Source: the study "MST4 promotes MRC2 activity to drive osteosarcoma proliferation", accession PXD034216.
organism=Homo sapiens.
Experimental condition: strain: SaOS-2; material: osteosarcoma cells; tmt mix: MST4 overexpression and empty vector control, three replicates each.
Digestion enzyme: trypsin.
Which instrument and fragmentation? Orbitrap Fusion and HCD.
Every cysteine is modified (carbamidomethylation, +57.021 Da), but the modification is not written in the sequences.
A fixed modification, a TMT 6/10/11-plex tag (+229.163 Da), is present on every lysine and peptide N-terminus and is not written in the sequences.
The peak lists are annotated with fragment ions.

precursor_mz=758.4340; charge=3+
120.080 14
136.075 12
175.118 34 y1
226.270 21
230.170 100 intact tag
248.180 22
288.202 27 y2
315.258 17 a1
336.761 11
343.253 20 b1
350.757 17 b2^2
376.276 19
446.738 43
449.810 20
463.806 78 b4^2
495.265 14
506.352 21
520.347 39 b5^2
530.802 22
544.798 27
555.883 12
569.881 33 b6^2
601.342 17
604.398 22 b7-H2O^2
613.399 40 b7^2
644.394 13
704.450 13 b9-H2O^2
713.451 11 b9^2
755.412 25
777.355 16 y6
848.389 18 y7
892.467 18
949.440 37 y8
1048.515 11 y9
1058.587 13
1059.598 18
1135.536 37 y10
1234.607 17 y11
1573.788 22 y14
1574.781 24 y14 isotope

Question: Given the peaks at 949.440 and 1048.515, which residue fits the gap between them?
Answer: Gap: 99.075 | Match: valine (V) | Residue mass: 99.068

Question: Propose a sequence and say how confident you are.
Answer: IKPEIVSVTAACEELR [99%]